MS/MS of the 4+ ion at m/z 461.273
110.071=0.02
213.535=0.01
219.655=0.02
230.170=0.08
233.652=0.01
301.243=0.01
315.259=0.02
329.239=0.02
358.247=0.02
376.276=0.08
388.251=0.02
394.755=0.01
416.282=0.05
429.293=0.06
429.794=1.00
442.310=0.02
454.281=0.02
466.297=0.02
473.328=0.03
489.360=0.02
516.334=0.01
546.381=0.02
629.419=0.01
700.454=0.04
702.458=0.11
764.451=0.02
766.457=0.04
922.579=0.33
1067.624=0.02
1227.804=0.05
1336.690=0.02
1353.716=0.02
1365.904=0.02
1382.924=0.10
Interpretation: [TMT6plex]-VHEK[TMT6plex]DNGDIK[TMT6plex] (confidence 90%)
Mods: a TMT 6/10/11-plex tag on the N-terminus, a TMT 6/10/11-plex tag on K4 and a TMT 6/10/11-plex tag on K10
Calculated monoisotopic mass: 1841.0615 Da
Backbone bonds with an ion: 5 of 9
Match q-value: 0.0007
Protein match: Signal peptidase complex catalytic subunit SEC11C (SEC11C, Q9BY50)
Organism: Homo sapiens
Residues the ladder does not order: E3-D5, N6-D8
Ions assigned: 110.071 (imm(H)), 230.170 (intact tag), 233.652 (b2²⁺), 301.243 (a1), 329.239 (b1), 376.276 (y1), 466.297 (b2), 489.360 (y2), 1067.624 (b5), 1336.690 (b8-NH3), 1353.716 (b8)

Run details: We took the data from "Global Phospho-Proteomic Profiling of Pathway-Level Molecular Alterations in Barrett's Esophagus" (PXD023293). The biological material was derived from Homo sapiens. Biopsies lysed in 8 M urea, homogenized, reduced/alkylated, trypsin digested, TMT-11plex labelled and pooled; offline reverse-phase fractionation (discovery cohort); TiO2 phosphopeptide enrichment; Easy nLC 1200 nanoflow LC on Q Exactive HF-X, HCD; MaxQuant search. Conditions of this sample: material: esophageal biopsy; multiplexed: Barrett's esophagus, paired adjacent normal and non-Barrett's control biopsies. The protease here was trypsin. Instrument = Q Exactive HF-X. Fragments with a clear isotope pattern were recalculated as singly charged ions.